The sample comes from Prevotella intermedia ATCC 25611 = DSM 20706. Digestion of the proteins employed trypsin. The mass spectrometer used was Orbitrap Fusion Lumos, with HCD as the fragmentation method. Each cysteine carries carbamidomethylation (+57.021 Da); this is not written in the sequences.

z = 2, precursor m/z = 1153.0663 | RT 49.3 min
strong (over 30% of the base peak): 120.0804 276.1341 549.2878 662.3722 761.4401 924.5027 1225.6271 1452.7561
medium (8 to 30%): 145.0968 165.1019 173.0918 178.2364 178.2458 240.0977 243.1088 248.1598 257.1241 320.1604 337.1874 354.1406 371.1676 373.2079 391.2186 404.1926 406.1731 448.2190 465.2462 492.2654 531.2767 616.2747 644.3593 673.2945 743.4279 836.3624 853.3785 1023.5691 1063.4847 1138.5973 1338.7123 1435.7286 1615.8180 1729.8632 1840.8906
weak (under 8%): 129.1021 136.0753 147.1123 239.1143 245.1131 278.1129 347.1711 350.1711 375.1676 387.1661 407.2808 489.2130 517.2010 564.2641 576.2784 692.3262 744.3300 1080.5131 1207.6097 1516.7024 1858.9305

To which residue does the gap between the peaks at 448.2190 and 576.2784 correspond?
They sit 128.0594 apart, and that matches glutamine (Q) (residue mass 128.0586).

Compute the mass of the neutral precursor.
First m/z − 1.00728, then × 2: 2304.118 Da.

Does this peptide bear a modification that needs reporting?
Yes, the peptide bears methylation on E18.

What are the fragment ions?
120.0804,imm. F
129.1021,y1-H2O
136.0753,imm. Y
145.0968,a2
147.1123,y1
173.0918,b2
243.1088,QN internal
245.1131,TE(me) internal
248.1598,y2
257.1241,QQ internal
276.1341,FQ internal
278.1129,NY internal
320.1604,b3
347.1711,AFQ internal
371.1676,QQN internal
373.2079,y3-H2O
391.2186,y3
404.1926,FQQ internal
406.1731,QNY internal
448.2190,b4
492.2654,y4
531.2767,y5-H2O
549.2878,y5
576.2784,b5
644.3593,y6-H2O
662.3722,y6
673.2945,b6-NH3
743.4279,y7-H2O
761.4401,y7
836.3624,b7-NH3
853.3785,b7
924.5027,y8
1023.5691,y9
1063.4847,b9-NH3
1080.5131,b9
1138.5973,y10
1207.6097,y11-H2O
1225.6271,y11
1338.7123,y12
1435.7286,y13-NH3
1452.7561,y13
1615.8180,y14
1729.8632,y15
1840.8906,y16-NH3

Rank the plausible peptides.
- TAFQQNYNLSDVYVLGTE(me)TK (prob. 90%)

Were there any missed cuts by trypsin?
None.

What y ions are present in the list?
y1, y2, y3, y4, y5, y6, y7, y8, y9, y10, y11, y12, y13, y14 and y15.

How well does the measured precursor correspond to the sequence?
Since the calculated m/z is 1153.0710, the error works out to -4.1 ppm.